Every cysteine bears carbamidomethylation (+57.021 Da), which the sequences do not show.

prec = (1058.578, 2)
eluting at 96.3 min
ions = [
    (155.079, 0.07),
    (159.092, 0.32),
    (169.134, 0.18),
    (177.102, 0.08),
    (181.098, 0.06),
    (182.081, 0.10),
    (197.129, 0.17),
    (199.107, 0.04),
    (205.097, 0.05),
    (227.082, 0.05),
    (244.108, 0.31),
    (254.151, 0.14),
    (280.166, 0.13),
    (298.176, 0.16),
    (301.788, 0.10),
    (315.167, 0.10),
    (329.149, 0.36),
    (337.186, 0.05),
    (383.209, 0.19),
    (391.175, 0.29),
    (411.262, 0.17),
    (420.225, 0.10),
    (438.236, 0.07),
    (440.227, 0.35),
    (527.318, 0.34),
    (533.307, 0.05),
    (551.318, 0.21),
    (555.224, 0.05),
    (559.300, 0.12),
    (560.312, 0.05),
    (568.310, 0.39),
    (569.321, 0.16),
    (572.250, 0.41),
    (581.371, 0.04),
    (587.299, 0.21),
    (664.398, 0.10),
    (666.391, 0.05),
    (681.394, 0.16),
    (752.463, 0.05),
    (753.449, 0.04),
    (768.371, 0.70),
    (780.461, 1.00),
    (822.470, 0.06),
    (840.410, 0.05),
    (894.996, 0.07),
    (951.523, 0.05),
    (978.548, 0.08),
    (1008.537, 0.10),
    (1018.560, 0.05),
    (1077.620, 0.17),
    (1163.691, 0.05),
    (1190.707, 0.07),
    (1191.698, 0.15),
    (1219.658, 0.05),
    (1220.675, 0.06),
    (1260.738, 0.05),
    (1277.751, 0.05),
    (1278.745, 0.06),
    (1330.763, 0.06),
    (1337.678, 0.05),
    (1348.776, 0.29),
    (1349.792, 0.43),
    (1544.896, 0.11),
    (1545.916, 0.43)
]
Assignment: VLKGEPGVPTVLSAPVWGFY, near certain, 99%
Molecular formula: C103H154N22O26; Explained intensity: 71%; Bonds covered: 11 of 19; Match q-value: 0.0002; Termini: one end was not made by the enzyme; Order not fixed by the main ion series: V1-E5, P6-G7, P9-T10, P15-V16, W17-G18
Peak annotations:
- imm. W, 159.092
- internal VP-CO, 169.134
- internal GF-CO, 177.102
- internal PT-H2O, 181.098
- y1, 182.081
- internal VP, 197.129
- internal PT, 199.107
- internal GF, 205.097
- internal WG, 244.108
- internal PGV, 254.151
- internal VPT-H2O, 280.166
- internal VPT, 298.176
- internal KGE, 315.167
- y2, 329.149
- internal PVW, 383.209
- internal WGF, 391.175
- internal PTVL, 411.262
- internal PVWG, 440.227
- b5, 527.318
- internal PGVPTV, 551.318
- y4, 572.250
- internal PVWGF, 587.299
- b14-NH3²⁺, 666.391
- b7, 681.394
- a8, 752.463
- y6, 768.371
- b8, 780.461
- b10, 978.548
- b11, 1077.620
- b12, 1190.707
- b13-NH3, 1260.738
- b13, 1277.751
- b13 13C, 1278.745
- b14-H2O, 1330.763
- b14, 1348.776
- b16, 1544.896

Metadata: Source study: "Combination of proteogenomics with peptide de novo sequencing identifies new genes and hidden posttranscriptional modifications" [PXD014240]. The sample originates from Sordaria macrospora. Proteins were digested with trypsin.